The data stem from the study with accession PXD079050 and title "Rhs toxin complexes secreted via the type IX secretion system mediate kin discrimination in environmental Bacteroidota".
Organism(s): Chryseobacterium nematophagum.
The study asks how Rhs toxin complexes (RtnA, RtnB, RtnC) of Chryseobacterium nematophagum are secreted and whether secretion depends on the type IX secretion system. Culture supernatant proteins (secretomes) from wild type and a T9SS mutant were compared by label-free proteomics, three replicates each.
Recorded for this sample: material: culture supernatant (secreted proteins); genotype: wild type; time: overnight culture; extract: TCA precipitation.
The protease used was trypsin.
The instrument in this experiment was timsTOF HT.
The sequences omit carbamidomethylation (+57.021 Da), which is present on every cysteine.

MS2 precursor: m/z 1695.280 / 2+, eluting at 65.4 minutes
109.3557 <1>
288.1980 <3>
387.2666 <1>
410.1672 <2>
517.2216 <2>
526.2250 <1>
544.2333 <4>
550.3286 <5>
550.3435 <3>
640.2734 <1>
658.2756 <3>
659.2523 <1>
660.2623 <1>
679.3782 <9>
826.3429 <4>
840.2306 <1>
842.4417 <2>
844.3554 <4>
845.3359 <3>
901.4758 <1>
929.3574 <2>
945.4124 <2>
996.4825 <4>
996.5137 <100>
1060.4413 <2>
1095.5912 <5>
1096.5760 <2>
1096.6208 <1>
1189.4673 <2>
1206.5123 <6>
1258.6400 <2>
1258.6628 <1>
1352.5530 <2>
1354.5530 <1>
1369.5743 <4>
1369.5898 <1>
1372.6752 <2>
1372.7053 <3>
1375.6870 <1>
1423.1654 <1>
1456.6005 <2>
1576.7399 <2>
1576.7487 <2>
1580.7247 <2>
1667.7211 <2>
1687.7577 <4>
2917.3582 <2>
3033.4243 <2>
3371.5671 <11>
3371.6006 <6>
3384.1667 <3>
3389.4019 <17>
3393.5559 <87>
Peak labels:
- y2 +LR, 288.1980
- y3 +V, 387.2666
- y4 +Y, 550.3286
- y5 +E, 679.3782
- y6 +Y, 842.4417
- y8 +PG, 996.5137
- y9 +V, 1095.5912
- y10 +Y, 1258.6400
- y11 +N, 1372.6752
- y13 +GF, 1576.7487
- y24, 2917.3582
- b5, 544.2333
- b6 +N, 658.2756
- b7 +W, 844.3554
- b8 +T, 945.4124
- b10 +NF, 1206.5123
- b11 +Y, 1369.5743
- b12 +S, 1456.6005
- b5-H2O, 526.2250
- b6-H2O, 640.2734
- b7-H2O, 826.3429
- b10-NH3, 1189.4673
- b11-NH3, 1352.5530
- b14-NH3, 1667.7211
Likeliest peptide: ETQNANWTNFYSN[Deamidated]IQ[Deamidated]GFNYVPGYEYVLR
Reliability: 85%
Lower-ranked matches: ETQNANWTN[Deamidated]FYSNIQGFNYVPGYEYVLR at M+1 - 5%
Molecular formula: C156H213N37O49; Bond coverage: 18 of 27; Species: Chryseobacterium nematophagum; Measured neutral mass: 3388.545 Da